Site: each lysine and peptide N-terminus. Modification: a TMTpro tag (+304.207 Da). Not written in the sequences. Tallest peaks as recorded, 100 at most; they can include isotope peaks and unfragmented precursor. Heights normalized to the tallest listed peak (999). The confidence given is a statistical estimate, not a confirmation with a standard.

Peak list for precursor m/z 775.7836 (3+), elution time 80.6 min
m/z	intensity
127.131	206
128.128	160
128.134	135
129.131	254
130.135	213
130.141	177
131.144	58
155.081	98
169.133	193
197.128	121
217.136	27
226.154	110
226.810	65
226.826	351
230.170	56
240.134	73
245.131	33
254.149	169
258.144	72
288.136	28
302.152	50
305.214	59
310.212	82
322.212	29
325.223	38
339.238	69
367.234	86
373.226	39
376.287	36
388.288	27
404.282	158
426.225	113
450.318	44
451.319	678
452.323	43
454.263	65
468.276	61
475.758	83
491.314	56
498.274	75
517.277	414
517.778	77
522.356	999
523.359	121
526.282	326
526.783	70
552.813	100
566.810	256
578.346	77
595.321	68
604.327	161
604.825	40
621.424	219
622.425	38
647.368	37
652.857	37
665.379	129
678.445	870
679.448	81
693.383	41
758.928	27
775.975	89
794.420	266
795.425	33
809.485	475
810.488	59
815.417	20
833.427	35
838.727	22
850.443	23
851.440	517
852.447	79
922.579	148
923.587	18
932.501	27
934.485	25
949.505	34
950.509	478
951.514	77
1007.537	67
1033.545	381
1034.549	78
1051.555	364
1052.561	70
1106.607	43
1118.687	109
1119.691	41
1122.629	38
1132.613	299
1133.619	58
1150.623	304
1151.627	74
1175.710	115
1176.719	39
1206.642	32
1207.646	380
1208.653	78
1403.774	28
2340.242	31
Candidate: VSSSEGVTVGPVLMGVAK (secure, 99%)
PTMs: only the fixed ones
Formula: C90[13C]14H179N21[15N]4O31S
Mass error: +0.8 ppm
Order not fixed by the main ion series: P11-V12
Peaks accounted for:
y2	522.356
y4	678.445
y1	451.319
b6	851.440
b7	950.509
y5	809.485
b8-H2O	1033.545
b10	1207.646
b8	1051.555
b9	1150.623
b9-H2O	1132.613
b5	794.420
reporter ion	129.131
y3	621.424
reporter ion	130.135
reporter ion	127.131
internal PV-CO	169.133
reporter ion	130.141
internal VGP	254.149
reporter ion	128.128
b1	404.282
reporter ion	128.134
b4	665.379
internal PV	197.128
y2 isotope	523.359
y9	1175.710
y8	1118.687
internal GP	155.081
internal GPVL	367.234
internal PVL	310.212
y4 isotope	679.448
b6 isotope	852.447
b10 isotope	1208.653
b8-H2O isotope	1034.549
b3	578.346
b7 isotope	951.514
internal PVLMG	498.274
b9 isotope	1151.627
internal GVT-H2O	240.134
internal GVT	258.144
b8 isotope	1052.561
cleaved tag	305.214
y5 isotope	810.488
reporter ion	131.144
b9-H2O isotope	1133.619
b2	491.314
internal LMG	302.152
y1 isotope	452.323
y8 isotope	1119.691
y9 isotope	1176.719
y3 isotope	622.425
a9	1122.629
b4-H2O	647.368
a1	376.287
b6-H2O	833.427
internal LM	245.131
b5 isotope	795.425
b12	1403.774
internal MGV	288.136
internal LM-CO	217.136
b7-H2O	932.501

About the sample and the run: Proteins were subjected to digestion with trypsin. The instrument was Orbitrap Fusion Lumos.